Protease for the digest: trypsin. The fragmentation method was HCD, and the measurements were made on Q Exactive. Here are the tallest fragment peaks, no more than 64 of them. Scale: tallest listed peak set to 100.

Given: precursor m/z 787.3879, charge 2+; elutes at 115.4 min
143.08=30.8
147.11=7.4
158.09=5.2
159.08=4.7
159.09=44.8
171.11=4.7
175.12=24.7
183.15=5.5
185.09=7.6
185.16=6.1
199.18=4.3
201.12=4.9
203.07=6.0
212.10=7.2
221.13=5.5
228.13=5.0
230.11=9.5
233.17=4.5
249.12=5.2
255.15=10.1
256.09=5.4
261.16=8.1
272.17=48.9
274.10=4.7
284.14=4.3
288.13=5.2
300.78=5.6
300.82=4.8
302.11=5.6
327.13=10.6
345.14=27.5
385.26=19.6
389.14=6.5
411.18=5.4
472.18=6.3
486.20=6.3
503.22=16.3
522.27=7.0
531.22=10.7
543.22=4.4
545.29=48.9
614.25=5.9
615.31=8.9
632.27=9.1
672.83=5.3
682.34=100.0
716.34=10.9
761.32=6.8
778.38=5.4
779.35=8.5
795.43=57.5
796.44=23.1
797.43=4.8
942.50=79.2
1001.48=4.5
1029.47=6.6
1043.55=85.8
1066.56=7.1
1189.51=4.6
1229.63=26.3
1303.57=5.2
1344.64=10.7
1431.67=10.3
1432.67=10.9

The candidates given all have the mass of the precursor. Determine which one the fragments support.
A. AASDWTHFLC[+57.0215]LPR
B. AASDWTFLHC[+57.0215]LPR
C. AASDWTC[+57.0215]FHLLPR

AASDWTFLHC[+57.0215]LPR (B). b and y ions matched: 20 for A, 23 for B and 18 for C.

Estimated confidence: 0.90
Marked peaks: b2 at 143.08; y1-NH3 at 158.09; int(AS) at 159.08; imm(W) at 159.09; y1 at 175.12; int(SD) at 203.07; b3-H2O at 212.10; int(TF-CO) at 221.13; b3 at 230.11; int(FL-CO) at 233.17; int(TF) at 249.12; y2-NH3 at 255.15; int(ASD-H2O) at 256.09; int(FL) at 261.16; y2 at 272.17; int(ASD) at 274.10; int(WT) at 288.13; int(DW) at 302.11; b4-H2O at 327.13; b4 at 345.14; y3 at 385.26; int(SDW) at 389.14; int(LHC[+57.0215]) at 411.18; a5 at 503.22; y8^2 at 522.27; b5 at 531.22; y4 at 545.29; b6-H2O at 614.25; y9^2 at 615.31; b6 at 632.27; y10^2 at 672.83; y5 at 682.34; y11^2 at 716.34; b7-H2O at 761.32; p-H2O^2 at 778.38; b7 at 779.35; y6 at 795.43; y7 at 942.50; a9 at 1001.48; b9 at 1029.47; y8 at 1043.55; b10 at 1189.51; y9 at 1229.63; y10 at 1344.64; y11 at 1431.67; y11+i at 1432.67